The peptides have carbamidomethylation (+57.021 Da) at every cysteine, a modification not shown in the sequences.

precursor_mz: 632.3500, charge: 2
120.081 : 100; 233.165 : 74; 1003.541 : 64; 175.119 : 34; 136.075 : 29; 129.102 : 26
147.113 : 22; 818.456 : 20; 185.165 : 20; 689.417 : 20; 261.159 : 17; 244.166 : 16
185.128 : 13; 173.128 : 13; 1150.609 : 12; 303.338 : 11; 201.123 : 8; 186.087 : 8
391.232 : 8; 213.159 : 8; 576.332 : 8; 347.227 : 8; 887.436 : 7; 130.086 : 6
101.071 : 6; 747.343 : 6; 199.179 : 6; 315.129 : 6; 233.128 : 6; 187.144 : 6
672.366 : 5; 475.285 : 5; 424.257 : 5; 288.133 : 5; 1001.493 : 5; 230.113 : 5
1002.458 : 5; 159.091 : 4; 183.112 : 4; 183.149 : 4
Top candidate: LFGQELTQSIK
Certainty: 0.99
Modified residues: none; Mass error: -1.3 ppm; Source protein: Otoancorin (Otoa, A0A2B4SUC9); Position in protein: 81-91; Measured neutral mass: 1262.685 Da
Ions assigned: 147.113 (y1) | 347.227 (y3) | 475.285 (y4) | 576.332 (y5) | 689.417 (y6) | 818.456 (y7) | 1003.541 (y9) | 1150.609 (y10) | 261.159 (b2) | 129.102 (y1-18) | 130.086 (y1-17) | 233.165 (a2) | 173.128 (SI-28 internal) | 183.112 (SI-18 internal) | 186.087 (GQ internal) | 201.123 (SI internal) | 230.113 (TQ internal) | 315.129 (GQE internal) | 101.071 (imm(Q)) | 120.081 (imm(F))

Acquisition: The peptides come from proteins digested with trypsin. The instrument used was Q Exactive HF.